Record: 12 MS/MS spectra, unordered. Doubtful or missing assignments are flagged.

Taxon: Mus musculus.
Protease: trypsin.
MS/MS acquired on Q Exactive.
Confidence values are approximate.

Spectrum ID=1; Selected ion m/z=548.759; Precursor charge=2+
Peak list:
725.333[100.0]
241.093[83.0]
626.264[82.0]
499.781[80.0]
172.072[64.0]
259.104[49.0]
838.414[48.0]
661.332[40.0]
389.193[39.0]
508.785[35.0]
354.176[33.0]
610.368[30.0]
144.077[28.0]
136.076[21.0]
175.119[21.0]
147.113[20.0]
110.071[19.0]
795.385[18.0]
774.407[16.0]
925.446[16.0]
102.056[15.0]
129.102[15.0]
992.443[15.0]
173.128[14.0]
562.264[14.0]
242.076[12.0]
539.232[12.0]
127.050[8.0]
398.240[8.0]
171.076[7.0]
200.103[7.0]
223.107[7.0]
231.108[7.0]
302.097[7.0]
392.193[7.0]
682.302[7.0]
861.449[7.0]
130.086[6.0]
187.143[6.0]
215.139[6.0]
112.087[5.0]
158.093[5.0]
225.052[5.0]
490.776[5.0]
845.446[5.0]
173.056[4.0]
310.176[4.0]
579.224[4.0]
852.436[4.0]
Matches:
* NGSIVSM[Oxidation]NMK - 0.80
* NGSIVSMNM[Oxidation]K - 0.20
The fragments leave the site open.
Matched peaks under the best match: {"y6": 725.33, "b3-H2O": 241.09, "y5": 626.26, "b2": 172.07, "b3": 259.10, "y7": 838.41, "y6-CH4SO": 661.33, "b4-H2O": 354.18, "a2": 144.08, "y1": 147.11, "y8": 925.45, "y1-H2O": 129.10, "y5-CH4SO": 562.26, "b3-NH3": 242.08, "y4": 539.23, "a3": 231.11, "y3": 392.19, "y8-CH4SO": 861.45, "y1-NH3": 130.09}

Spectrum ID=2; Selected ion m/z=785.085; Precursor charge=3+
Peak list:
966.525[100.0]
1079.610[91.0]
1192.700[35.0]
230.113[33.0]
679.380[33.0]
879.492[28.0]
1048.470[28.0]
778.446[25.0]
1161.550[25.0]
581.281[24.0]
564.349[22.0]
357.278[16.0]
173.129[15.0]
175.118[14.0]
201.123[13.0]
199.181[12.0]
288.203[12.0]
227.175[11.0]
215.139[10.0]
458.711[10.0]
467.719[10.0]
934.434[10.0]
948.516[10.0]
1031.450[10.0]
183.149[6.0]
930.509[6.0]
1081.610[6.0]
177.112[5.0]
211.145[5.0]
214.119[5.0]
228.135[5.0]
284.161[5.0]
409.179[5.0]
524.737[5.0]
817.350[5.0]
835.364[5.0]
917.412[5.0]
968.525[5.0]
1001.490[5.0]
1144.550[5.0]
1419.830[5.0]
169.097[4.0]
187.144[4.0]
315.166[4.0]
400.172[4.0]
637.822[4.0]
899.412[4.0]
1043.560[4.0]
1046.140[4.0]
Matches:
* TQMGNTTTVNIIISTVDYLLR - 0.99
Molecular formula: C102H173N27O34S
Matched peaks: {"y8": 966.53, "y9": 1079.61, "y10": 1192.70, "b2": 230.11, "y5": 679.38, "y7": 879.49, "b10": 1048.47, "y6": 778.45, "b11": 1161.55, "y4": 564.35, "internal-TV-CO": 173.13, "y1": 175.12, "internal-TV": 201.12, "internal-II-CO": 199.18, "y2": 288.20, "internal-II": 227.18, "b9": 934.43, "y8-H2O": 948.52, "b10-NH3": 1031.45, "internal-VN": 214.12, "internal-NI": 228.14, "b8-H2O": 817.35, "b8": 835.36, "b9-NH3": 917.41, "y17++": 968.53, "b11-NH3": 1144.55, "y12": 1419.83, "internal-TVN": 315.17, "b4-H2O": 400.17}

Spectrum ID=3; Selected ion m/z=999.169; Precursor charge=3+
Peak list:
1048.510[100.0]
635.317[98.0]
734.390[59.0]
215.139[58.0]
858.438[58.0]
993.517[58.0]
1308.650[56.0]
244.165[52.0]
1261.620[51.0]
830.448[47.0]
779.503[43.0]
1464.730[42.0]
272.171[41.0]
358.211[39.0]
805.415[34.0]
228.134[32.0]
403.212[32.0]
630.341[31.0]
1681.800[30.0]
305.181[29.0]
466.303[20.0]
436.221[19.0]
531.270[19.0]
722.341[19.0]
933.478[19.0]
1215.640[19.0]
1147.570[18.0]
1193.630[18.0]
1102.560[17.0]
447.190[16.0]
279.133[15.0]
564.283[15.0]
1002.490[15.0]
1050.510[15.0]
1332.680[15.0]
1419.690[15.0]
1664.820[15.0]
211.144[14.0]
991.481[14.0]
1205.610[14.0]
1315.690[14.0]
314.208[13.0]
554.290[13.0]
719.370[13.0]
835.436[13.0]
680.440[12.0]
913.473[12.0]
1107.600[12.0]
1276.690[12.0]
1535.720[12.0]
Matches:
* VSMELGGLAPFIVFDSANVDQAVAGAMASK - 0.99
Molecular formula: C132H211N33O42S2
Matched peaks: {"y11": 1048.51, "y7": 635.32, "y8": 734.39, "b9": 858.44, "y13": 1261.62, "a9": 830.45, "internal-PFI": 358.21, "y9": 805.42, "internal-LGG": 228.13, "y9++": 403.21, "y17": 1681.80, "y3": 305.18, "y4": 436.22, "y10": 933.48, "b12": 1215.64, "y12": 1147.57, "b11": 1102.56, "b4": 447.19, "y6": 564.28, "y15": 1419.69, "internal-PFIVFD": 719.37}

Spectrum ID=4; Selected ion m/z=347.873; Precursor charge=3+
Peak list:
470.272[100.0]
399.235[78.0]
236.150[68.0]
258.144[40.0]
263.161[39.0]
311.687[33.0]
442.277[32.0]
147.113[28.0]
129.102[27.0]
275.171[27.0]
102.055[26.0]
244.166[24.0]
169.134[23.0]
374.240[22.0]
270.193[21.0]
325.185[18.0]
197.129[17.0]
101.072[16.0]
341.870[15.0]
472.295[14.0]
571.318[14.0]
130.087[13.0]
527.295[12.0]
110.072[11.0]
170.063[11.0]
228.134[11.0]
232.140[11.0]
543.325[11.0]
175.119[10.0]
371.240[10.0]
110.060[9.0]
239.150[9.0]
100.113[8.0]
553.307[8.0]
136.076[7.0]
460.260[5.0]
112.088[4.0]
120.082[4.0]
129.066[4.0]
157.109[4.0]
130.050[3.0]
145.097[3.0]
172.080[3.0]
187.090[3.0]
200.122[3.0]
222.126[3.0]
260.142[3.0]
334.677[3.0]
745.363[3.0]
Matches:
* RLEATPVQK - 0.99
Molecular formula: C45H80N14O14
Matched peaks: {"b4": 470.27, "b3": 399.24, "y4++": 236.15, "y2-NH3": 258.14, "a4": 442.28, "y1": 147.11, "y1-H2O": 129.10, "y2": 275.17, "immonium E": 102.06, "internal-PV-CO": 169.13, "y3": 374.24, "b2": 270.19, "internal-PVQ": 325.19, "internal-PV": 197.13, "immonium Q": 101.07, "prec-H2O+++": 341.87, "b5": 571.32, "y1-NH3": 130.09, "internal-VQ": 228.13, "a5": 543.33, "a3": 371.24, "b5-H2O": 553.31, "immonium R-NH3": 112.09, "b3++": 200.12}

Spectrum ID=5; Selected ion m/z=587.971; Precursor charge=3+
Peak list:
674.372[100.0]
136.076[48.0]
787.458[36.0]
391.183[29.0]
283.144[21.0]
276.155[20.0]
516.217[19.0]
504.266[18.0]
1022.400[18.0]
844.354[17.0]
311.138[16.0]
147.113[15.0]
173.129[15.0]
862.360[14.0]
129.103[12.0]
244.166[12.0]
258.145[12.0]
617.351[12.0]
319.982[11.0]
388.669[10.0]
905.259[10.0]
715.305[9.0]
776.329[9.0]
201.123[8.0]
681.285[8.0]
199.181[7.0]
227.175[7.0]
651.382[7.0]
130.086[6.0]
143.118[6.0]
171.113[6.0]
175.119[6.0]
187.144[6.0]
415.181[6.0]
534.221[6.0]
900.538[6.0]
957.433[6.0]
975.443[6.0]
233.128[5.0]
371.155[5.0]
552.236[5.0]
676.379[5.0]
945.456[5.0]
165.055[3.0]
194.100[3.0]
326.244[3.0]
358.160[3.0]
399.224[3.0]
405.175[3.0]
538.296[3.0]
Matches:
* YFYTGTEILGLIDEK - 0.99
Molecular formula: C83H124N16O26
Matched peaks: {"y6": 674.37, "immonium Y": 136.08, "y7": 787.46, "y3": 391.18, "a2": 283.14, "y2": 276.16, "y4": 504.27, "b7-H2O": 844.35, "b2": 311.14, "y1": 147.11, "b7": 862.36, "y1-H2O": 129.10, "y2-H2O": 258.15, "y5": 617.35, "b6-H2O": 715.31, "internal-IL-CO": 199.18, "internal-IL": 227.18, "y1-NH3": 130.09, "internal-LG-CO": 143.12, "internal-LG": 171.11, "y8": 900.54, "b8-H2O": 957.43, "b8": 975.44, "internal-IDE": 358.16, "internal-GLID": 399.22}

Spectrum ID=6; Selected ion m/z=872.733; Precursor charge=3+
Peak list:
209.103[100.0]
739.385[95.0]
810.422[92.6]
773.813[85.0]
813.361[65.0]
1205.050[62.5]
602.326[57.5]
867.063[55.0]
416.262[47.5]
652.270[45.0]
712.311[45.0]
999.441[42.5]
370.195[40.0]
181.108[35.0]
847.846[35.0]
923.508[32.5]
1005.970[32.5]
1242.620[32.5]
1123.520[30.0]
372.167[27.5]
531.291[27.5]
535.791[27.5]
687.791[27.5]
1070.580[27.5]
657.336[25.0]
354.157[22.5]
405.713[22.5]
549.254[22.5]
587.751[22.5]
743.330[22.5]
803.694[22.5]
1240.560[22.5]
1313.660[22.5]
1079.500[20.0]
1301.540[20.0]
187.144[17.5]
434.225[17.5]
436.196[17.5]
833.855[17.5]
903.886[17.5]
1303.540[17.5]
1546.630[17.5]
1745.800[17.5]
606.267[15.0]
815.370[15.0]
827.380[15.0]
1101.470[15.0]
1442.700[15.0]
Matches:
* HAYSFHQSSEEAGDFLAHADLQR - 0.99
Molecular formula: C114H162N34O38
Matched peaks: {"b2": 209.10, "y6": 739.39, "y7": 810.42, "b14++": 773.81, "y5": 602.33, "prec-NH3+++": 867.06, "y3": 416.26, "b11++": 652.27, "y6++": 370.20, "a2": 181.11, "y8": 923.51, "y18++": 1005.97, "y11": 1242.62, "b3": 372.17, "y4": 531.29, "y9++": 535.79, "b12++": 687.79, "y9": 1070.58, "y12++": 657.34, "b3-H2O": 354.16, "y7++": 405.71, "b10++": 587.75, "b6": 743.33, "y12": 1313.66, "y19++": 1079.50, "b7++": 436.20, "b16++": 903.89, "b11": 1303.54, "b14": 1546.63, "y16": 1745.80, "b5": 606.27, "y13": 1442.70}

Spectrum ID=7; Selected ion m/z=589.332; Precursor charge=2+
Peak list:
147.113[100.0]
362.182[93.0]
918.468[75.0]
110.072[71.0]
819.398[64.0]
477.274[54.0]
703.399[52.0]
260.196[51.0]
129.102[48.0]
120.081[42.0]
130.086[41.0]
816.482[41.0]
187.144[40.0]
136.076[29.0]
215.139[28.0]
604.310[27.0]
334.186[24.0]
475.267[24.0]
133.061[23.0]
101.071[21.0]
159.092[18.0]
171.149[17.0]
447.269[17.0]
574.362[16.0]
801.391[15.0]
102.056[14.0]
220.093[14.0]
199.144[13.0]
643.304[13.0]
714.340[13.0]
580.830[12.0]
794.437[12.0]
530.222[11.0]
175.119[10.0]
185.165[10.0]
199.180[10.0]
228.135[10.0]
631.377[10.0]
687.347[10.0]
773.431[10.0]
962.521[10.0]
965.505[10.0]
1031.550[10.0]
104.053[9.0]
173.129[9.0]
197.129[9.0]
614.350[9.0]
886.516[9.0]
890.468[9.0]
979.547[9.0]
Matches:
* [Gln->pyro-Glu]-QLHLETNVLK - 0.99
Molecular formula: C53H88N14O16
Matched peaks: {"y1": 147.11, "b3": 362.18, "b8": 918.47, "immonium H": 110.07, "b7": 819.40, "y8++": 477.27, "y6": 703.40, "y2": 260.20, "y1-H2O": 129.10, "y1-NH3": 130.09, "y7": 816.48, "b5": 604.31, "a3": 334.19, "b4": 475.27, "immonium Q": 101.07, "a4": 447.27, "y5": 574.36, "b7-H2O": 801.39, "immonium E": 102.06, "b6-H2O": 687.35, "b9": 1031.55, "a2": 197.13, "a8": 890.47}

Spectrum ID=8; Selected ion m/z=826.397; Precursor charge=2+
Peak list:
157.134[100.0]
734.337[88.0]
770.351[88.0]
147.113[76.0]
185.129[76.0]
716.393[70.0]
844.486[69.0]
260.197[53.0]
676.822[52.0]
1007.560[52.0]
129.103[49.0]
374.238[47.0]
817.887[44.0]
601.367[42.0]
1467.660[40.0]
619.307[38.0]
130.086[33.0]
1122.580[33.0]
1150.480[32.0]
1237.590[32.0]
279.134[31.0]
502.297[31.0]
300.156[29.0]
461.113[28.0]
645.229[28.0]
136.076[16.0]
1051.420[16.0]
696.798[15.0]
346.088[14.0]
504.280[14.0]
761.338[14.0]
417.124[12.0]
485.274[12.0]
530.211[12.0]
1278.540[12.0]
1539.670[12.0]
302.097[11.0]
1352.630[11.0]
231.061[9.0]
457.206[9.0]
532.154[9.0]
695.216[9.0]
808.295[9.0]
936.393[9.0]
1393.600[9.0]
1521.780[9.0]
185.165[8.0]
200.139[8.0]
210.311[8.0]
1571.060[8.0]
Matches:
* LADDDDYKDVQNLK - 0.99
Molecular formula: C70H110N18O28
Matched peaks: {"a2": 157.13, "y12++": 734.34, "y1": 147.11, "b2": 185.13, "y6": 716.39, "y7": 844.49, "y2": 260.20, "y11++": 676.82, "y8": 1007.56, "y1-H2O": 129.10, "y3": 374.24, "prec-NH3++": 817.89, "y5": 601.37, "y12": 1467.66, "y10++": 619.31, "y1-NH3": 130.09, "y9": 1122.58, "b10": 1150.48, "y10": 1237.59, "y4": 502.30, "b3": 300.16, "internal-DDDD": 461.11, "b6": 645.23, "immonium Y": 136.08, "b9": 1051.42, "b12++": 696.80, "internal-DDD": 346.09, "y8++": 504.28, "y13-NH3++": 761.34, "internal-ADDD": 417.12, "y4-NH3": 485.27, "b5": 530.21, "b11": 1278.54, "internal-ADD": 302.10, "y11": 1352.63, "internal-DD": 231.06, "internal-DVQN": 457.21, "b7": 808.30, "b8": 936.39}

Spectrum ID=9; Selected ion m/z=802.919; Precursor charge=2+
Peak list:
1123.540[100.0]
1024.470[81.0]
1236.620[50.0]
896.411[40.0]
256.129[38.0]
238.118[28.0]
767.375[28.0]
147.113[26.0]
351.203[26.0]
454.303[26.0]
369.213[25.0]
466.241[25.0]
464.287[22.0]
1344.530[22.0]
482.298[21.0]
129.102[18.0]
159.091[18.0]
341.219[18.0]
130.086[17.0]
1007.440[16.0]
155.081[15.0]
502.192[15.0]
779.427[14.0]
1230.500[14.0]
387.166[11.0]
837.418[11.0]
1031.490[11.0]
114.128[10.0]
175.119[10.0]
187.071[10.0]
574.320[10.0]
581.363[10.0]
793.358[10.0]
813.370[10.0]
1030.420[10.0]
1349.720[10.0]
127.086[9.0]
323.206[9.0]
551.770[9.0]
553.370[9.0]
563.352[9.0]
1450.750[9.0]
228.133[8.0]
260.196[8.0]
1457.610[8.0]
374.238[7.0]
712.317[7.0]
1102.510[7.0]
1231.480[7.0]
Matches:
* GPTLLVQESVDYQR - 0.99
Molecular formula: C70H113N19O24
Matched peaks: {"y9": 1123.54, "y8": 1024.47, "y10": 1236.62, "y7": 896.41, "b3": 256.13, "b3-H2O": 238.12, "y6": 767.38, "b4-H2O": 351.20, "a5": 454.30, "b4": 369.21, "y3": 466.24, "b5-H2O": 464.29, "b5": 482.30, "a4": 341.22, "y8-NH3": 1007.44, "b2": 155.08, "y1": 175.12, "b6": 581.36, "a2": 127.09, "a6": 553.37, "b6-H2O": 563.35, "y12": 1450.75, "a3": 228.13}

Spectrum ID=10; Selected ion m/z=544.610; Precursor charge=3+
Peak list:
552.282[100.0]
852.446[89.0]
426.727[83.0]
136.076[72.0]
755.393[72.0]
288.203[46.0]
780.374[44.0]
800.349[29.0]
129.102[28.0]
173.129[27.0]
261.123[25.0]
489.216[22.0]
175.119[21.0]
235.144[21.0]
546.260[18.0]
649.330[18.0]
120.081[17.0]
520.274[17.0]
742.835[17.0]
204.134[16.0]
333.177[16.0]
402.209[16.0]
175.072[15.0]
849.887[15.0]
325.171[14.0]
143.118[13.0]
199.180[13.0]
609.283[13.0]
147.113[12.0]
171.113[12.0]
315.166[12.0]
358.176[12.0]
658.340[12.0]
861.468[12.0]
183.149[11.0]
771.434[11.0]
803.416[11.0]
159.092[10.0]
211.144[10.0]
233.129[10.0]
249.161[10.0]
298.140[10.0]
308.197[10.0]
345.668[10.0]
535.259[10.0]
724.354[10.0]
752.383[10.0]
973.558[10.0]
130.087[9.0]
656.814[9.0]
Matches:
* KYPYPMPPLPDEGK - 0.99
Molecular formula: C77H114N16O21S
Matched peaks: {"b4": 552.28, "y8": 852.45, "y8++": 426.73, "immonium Y": 136.08, "y7": 755.39, "b6": 780.37, "y1-H2O": 129.10, "internal-YP": 261.12, "internal-PYPM": 489.22, "b5": 649.33, "internal-PPLPD": 520.27, "y2": 204.13, "y3": 333.18, "b5++": 325.17, "y1": 147.11, "y3-H2O": 315.17, "internal-PYP": 358.18, "y6": 658.34, "internal-PL-CO": 183.15, "internal-PL": 211.14, "internal-YP-CO": 233.13, "internal-PPL": 308.20, "b4-NH3": 535.26, "a6": 752.38, "y1-NH3": 130.09}

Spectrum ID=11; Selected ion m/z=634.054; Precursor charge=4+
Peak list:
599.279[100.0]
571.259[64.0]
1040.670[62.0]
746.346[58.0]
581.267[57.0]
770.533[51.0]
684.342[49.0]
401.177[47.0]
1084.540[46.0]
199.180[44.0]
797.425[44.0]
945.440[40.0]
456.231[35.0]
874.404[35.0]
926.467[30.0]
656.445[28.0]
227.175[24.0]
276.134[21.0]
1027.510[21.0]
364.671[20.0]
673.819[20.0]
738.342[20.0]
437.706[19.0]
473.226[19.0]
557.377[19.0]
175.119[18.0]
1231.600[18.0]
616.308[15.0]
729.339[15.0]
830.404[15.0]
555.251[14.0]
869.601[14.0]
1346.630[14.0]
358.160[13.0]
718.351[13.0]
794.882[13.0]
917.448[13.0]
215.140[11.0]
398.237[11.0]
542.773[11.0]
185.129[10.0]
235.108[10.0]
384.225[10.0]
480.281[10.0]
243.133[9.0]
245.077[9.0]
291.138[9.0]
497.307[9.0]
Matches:
* REDPTFQALEDFGTELIDSGHR - 0.99
Molecular formula: C109H165N31O39
Matched peaks: {"b5": 599.28, "y5": 571.26, "b6": 746.35, "b5-H2O": 581.27, "y6": 684.34, "b3": 401.18, "y10": 1084.54, "internal-LI-CO": 199.18, "y7": 797.43, "b8": 945.44, "y4": 456.23, "b7": 874.40, "y8": 926.47, "internal-LI": 227.18, "internal-FQ": 276.13, "y9": 1027.51, "b6-H2O++": 364.67, "y12++": 673.82, "y13++": 738.34, "b7++": 437.71, "b8++": 473.23, "y1": 175.12, "y11": 1231.60, "y11++": 616.31, "y13-H2O++": 729.34, "y15++": 830.40, "y12": 1346.63, "internal-LED": 358.16, "a6": 718.35, "y14++": 794.88, "a8": 917.45, "internal-LE-CO": 215.14, "y10++": 542.77, "internal-AL": 185.13, "internal-LE": 243.13, "internal-ED": 245.08, "b5-H2O++": 291.14}

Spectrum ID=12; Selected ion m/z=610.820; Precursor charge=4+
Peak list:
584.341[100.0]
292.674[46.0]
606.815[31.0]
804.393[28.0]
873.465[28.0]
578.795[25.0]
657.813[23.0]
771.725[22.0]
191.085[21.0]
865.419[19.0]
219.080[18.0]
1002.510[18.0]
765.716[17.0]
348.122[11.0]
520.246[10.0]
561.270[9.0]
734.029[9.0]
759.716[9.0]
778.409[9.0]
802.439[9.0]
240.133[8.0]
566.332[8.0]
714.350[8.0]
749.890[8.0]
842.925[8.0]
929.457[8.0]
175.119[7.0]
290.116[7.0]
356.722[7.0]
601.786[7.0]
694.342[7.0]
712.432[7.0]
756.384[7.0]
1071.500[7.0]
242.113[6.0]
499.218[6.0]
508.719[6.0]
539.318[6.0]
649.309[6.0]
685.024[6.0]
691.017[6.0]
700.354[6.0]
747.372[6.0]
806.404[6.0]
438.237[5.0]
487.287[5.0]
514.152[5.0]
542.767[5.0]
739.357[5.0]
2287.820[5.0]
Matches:
* KLEQEQEGEKDIATEKPGSPVK - 0.90
Molecular formula: C104H174N28O39
Matched peaks: {"y6": 584.34, "y6++": 292.67, "y21++++": 578.80, "b11++": 657.81, "y15++": 778.41, "y6-H2O": 566.33, "b12++": 714.35, "y16++": 842.93, "y7++": 356.72, "y7": 712.43, "b6": 756.38, "b9": 1071.50, "internal-PGS": 242.11, "b11-NH3++": 649.31, "internal-PGSPV": 438.24, "y5": 487.29, "b6-NH3": 739.36}